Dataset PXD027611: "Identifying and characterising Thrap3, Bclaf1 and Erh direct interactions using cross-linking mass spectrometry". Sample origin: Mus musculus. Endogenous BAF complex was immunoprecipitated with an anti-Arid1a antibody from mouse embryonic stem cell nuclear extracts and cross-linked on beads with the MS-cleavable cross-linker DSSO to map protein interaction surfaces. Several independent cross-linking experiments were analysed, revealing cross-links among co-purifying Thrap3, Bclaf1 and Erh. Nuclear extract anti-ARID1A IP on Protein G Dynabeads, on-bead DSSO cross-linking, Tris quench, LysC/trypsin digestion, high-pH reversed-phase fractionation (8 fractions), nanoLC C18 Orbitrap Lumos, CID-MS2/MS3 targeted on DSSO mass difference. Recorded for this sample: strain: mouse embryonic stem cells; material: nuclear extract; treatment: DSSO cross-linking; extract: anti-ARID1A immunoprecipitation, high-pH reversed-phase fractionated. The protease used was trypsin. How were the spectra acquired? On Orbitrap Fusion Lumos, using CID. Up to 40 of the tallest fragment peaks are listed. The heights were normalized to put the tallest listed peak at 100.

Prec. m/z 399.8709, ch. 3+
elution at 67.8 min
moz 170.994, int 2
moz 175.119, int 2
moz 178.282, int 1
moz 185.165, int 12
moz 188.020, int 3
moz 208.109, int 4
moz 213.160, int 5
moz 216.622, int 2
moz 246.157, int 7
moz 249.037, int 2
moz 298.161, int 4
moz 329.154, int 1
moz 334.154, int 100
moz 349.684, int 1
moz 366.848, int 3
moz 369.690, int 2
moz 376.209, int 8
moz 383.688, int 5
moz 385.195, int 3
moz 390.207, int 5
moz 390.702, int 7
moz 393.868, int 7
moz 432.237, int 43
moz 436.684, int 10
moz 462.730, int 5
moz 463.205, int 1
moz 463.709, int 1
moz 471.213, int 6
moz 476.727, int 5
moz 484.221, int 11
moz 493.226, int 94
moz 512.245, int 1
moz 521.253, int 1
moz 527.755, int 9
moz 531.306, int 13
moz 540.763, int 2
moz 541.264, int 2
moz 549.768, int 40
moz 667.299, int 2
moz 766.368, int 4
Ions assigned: 175.119 is y1 | 246.157 is y2 | 432.237 is y3 | 216.622 is y3²⁺ | 531.306 is y4 | 436.684 is y7²⁺ | 493.226 is y8²⁺ | 329.154 is y8³⁺ | 549.768 is y9²⁺ | 366.848 is y9³⁺ | 213.160 is b2 | 667.299 is b6 | 766.368 is b7 | 208.109 is y3-NH3²⁺ | 484.221 is y8-H2O²⁺ | 540.763 is y9-H2O²⁺ | 185.165 is a2 | 393.868 is precursor-H2O³⁺ | 541.264 is y9-H2O²⁺ iso1
Likeliest peptide: VLISTDVWAR and a calcium ion in place of two protons (+37.947 Da), position not fixed by the fragments (confidence 0.90)
Measured neutral mass: 1196.591 Da